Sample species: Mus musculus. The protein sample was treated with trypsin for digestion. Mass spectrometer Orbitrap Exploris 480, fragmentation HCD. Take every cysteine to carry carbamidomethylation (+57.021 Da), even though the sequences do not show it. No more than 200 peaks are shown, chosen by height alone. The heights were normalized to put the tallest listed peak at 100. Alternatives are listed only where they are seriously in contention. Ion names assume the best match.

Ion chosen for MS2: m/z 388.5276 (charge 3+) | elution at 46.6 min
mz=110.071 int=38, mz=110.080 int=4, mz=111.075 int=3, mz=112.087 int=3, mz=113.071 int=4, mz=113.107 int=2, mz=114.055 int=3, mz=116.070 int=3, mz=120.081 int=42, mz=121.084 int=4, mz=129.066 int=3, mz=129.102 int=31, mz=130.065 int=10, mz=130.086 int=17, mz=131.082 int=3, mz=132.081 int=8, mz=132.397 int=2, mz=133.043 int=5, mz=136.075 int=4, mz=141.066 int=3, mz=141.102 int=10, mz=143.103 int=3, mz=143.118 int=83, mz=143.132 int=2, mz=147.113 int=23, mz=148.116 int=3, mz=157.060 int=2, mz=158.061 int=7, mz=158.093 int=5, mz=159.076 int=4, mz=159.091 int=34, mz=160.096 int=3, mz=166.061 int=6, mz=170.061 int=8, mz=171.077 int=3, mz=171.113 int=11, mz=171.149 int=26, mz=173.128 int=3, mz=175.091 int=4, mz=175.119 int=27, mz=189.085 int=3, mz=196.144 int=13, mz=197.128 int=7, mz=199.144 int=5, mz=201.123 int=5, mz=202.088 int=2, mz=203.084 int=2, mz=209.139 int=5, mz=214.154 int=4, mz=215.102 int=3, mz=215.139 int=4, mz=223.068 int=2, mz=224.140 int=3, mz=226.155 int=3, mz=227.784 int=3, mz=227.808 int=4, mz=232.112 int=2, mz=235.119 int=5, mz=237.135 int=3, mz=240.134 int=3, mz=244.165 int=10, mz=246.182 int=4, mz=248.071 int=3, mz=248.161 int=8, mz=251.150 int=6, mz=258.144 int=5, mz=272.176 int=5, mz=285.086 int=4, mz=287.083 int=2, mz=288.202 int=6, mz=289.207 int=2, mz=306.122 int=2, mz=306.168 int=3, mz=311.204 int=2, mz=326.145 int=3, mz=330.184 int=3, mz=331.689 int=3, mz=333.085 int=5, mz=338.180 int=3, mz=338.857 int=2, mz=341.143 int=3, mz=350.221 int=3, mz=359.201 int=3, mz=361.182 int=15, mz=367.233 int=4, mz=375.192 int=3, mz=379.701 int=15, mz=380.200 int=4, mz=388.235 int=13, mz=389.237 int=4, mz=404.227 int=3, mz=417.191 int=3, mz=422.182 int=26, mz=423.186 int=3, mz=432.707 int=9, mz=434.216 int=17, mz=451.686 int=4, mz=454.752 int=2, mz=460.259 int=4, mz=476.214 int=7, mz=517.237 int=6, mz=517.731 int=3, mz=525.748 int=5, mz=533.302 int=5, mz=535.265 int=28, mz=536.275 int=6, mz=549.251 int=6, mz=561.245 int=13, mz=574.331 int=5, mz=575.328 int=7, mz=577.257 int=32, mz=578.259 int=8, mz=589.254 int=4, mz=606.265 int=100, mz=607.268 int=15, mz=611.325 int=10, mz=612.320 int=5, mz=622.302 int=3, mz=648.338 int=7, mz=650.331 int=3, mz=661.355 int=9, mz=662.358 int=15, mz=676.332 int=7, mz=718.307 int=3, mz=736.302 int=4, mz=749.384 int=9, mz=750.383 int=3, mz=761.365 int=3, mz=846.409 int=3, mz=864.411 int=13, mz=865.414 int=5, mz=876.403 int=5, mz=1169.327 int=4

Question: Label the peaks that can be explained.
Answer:
  147.11 y1 +K
  248.16 y2 +T
  533.30 y4 +RE
  648.34 y5 +D
  749.38 y6 +T
  375.19 y6^2+
  864.41 y7 +D
  432.71 y7^2+
  525.75 y8^2+ +W
  129.10 y1-H2O
  130.09 y1-NH3
  116.07 y2-NH3^2+
  846.41 y7-H2O
  517.24 y8-NH3^2+
  272.18 a2
  112.09 immonium R-NH3
  159.09 immonium W
  148.12 y1 isotope
  160.10 immonium W isotope
  750.38 y6 isotope
  865.41 y7 isotope

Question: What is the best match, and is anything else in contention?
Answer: IWDTDRETK (prob. 0.99)